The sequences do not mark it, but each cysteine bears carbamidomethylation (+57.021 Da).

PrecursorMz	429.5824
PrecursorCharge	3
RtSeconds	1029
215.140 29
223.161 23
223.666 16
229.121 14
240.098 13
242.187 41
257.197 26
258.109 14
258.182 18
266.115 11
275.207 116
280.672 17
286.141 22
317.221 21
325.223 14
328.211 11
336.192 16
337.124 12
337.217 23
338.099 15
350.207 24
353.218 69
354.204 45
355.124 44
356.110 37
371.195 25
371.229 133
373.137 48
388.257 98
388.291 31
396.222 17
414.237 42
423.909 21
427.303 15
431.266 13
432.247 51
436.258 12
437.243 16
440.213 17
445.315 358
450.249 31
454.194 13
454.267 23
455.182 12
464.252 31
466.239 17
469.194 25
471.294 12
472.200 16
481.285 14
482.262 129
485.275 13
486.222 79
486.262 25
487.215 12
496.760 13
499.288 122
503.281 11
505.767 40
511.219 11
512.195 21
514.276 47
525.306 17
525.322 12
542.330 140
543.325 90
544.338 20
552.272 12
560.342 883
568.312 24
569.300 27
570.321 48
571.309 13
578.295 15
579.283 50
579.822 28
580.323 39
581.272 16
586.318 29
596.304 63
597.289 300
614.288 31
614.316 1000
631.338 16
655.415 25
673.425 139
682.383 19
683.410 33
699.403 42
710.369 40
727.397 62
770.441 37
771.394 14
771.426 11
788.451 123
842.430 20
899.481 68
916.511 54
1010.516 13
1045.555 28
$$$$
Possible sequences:
1) KLEQDIDGLKK (99%)
Theoretical neutral mass: 1285.7242 Da | Bond coverage: 9 of 10 | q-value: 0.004 | Precursor neutral mass: 1285.725 Da | Residues the ladder does not order: none
Assigned peaks:
223.16  y4²⁺
240.10  internal EQ-H2O
242.19  b2
257.20  y2-H2O
258.11  internal EQ
258.18  y2-NH3
275.21  y2
280.67  y5²⁺
286.14  internal IDG
328.21  y6-H2O²⁺
337.22  y6²⁺
353.22  b3-H2O
354.20  b3-NH3
355.12  internal EQD-H2O
371.20  internal LEQ
371.23  b3
373.14  internal EQD
388.29  y3
414.24  internal DGLK
423.91  prec-NH3³⁺
427.30  y4-H2O
445.32  y4
450.25  y8-NH3²⁺
471.29  a4
482.26  b4-NH3
486.22  internal LEQD
499.29  b4
514.28  y9-H2O²⁺
542.33  y5-H2O
560.34  y5
571.31  y10-NH3²⁺
579.82  y10²⁺
580.32  y10²⁺+i
586.32  a5
596.30  b5-H2O
597.29  b5-NH3
614.32  b5
655.42  y6-H2O
673.43  y6
699.40  a6
710.37  b6-NH3
727.40  b6
770.44  y7-H2O
771.43  y7-NH3
788.45  y7
842.43  b7
899.48  y8-NH3
916.51  y8
1045.56  y9

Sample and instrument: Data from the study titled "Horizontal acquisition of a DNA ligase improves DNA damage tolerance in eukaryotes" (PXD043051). Species: Adineta vaga. Conditions of this sample: material: whole animal soluble protein extract. Digested with trypsin. Note that the instrument was timsTOF Pro.